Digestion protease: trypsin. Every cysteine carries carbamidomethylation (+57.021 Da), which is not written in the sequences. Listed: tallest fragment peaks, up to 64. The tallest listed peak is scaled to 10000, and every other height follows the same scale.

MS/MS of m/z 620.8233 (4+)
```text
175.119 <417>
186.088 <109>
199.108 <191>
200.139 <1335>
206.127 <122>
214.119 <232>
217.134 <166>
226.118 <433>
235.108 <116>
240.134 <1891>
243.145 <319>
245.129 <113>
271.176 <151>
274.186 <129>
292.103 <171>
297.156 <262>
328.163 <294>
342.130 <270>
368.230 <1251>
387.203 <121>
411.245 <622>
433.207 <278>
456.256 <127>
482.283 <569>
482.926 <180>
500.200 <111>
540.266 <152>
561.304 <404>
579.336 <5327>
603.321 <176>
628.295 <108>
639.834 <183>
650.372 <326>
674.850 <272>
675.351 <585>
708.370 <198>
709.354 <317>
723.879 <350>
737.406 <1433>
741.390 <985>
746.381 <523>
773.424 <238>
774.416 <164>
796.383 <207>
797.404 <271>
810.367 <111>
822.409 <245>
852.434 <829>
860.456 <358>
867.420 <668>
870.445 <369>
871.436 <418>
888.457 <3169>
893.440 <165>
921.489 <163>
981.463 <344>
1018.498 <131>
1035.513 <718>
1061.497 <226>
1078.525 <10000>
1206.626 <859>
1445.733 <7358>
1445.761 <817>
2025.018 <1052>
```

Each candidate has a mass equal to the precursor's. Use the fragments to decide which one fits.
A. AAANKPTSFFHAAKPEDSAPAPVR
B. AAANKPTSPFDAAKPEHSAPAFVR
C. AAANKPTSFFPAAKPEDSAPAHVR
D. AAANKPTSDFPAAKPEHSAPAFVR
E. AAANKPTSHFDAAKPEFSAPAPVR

AAANKPTSFFPAAKPEDSAPAHVR, labeled C. b and y ions matched to peaks: 11 for A, 9 for B, 22 for C, 9 for D and 8 for E.

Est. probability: 99%
Assignments: y1 = 175.119, y2 = 274.186, y3 = 411.245, y3++ = 206.127, y4 = 482.283, y5 = 579.336, y6 = 650.372, y7 = 737.406, y8 = 852.434, y9 = 981.463, y10 = 1078.525, y11 = 1206.626, y13++ = 674.850, y14 = 1445.761, y16++ = 870.445, y19 = 2025.018, b3 = 214.119, b4 = 328.163, b5 = 456.256, b8 = 741.390, b9 = 888.457, b10 = 1035.513, y10-NH3 = 1061.497, b9-NH3 = 871.436, b10-NH3 = 1018.498, a9 = 860.456, AN internal = 186.088, PT internal = 199.108, AK internal = 200.139, FP-CO internal = 217.134, SF internal = 235.108, PAA internal = 240.134, NK internal = 243.145, FP internal = 245.129, AAK internal = 271.176, PED internal = 342.130, PAAK internal = 368.230, FPAA internal = 387.203, PTSF internal = 433.207, PEDSA internal = 500.200